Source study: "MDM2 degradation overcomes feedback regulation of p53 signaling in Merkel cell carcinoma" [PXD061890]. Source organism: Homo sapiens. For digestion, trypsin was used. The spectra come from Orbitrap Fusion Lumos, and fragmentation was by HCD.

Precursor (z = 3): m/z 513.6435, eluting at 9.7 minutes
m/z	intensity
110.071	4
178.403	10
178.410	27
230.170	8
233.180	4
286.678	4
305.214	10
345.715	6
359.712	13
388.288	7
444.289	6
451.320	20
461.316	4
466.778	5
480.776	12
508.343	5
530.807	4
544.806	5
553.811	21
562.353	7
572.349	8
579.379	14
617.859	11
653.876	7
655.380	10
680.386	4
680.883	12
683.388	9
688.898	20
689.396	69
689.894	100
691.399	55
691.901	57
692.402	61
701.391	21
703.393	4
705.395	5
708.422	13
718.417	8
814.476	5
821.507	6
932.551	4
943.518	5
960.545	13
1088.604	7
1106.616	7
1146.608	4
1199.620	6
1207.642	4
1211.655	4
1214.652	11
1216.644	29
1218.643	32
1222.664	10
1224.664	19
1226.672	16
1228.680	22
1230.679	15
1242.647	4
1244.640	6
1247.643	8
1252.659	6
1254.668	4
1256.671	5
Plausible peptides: {"[+304.2071]-RQEIEQK[+304.2071]": 0.99}
Modified residues: a TMTpro tag on the N-terminus and a TMTpro tag on K7
Backbone bonds with an ion: 5 of 6
From protein: Pinin (PNN, Q9H307)
Protein's organism: Homo sapiens
Neutral mass: 1537.909 Da
Residues whose order the peaks leave open: Q2-E3
Annotated peaks: 286.678: b2-NH3^2; 305.214: intact tag; 359.712: b3^2; 451.320: y1; 461.316: b1; 466.778: y5-H2O^2; 480.776: b5^2; 530.807: y6-H2O^2; 544.806: b6^2; 562.353: y2-NH3; 572.349: b2-NH3; 579.379: y2; 691.399: y3-NH3; 701.391: b3-NH3; 708.422: y3; 718.417: b3; 814.476: b4-NH3; 821.507: y4; 932.551: a5; 943.518: b5-NH3; 960.545: b5; 1088.604: b6